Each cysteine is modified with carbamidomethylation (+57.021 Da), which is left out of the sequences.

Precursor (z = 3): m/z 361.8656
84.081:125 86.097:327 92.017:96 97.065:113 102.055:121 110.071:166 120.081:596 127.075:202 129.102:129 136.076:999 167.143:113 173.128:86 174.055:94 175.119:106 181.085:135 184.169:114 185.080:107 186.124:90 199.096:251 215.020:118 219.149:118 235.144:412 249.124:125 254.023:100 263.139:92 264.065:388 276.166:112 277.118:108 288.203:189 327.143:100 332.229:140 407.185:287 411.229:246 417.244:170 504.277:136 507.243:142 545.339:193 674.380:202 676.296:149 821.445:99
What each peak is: y3+ +GKK at 332.229 | y5+ +NV at 545.339 | y6+ +E at 674.380 | y7+ +F at 821.445 | y7++ at 411.229 | b2+ +YV at 263.139 | y1-H2O+ at 129.102 | a2+ at 235.144 | immonium K-NH3 at 84.081 | immonium E at 102.055 | immonium F at 120.081 | immonium Y at 136.076
Interpretation: YVFENVGKK (prob. 95%)
Mods: none | Molecular formula: C51H78N12O14 | Matched intensity: 44% | Bond coverage: 4 of 8 | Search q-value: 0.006 | Species: Mus musculus | Order not shown by the fragments: Y1-V2, N5-V6, G7-K9

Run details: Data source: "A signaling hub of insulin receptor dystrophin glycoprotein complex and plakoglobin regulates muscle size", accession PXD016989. The specimen is from Mus musculus. The study asks how plakoglobin, the dystrophin glycoprotein complex and the insulin receptor form a signaling assembly that controls mouse skeletal muscle size. Plakoglobin-containing protein complexes from mouse muscle were purified by chromatography (gel filtration, anion exchange or 6His-plakoglobin pull-down), separated by SDS-PAGE and identified by mass spectrometry. Sample details: extract: anion exchange (Resource Q) protein complex fraction, SDS-PAGE lane in-gel digest. Protease for the digest: trypsin. The instrument was Q Exactive, and the fragmentation method was HCD.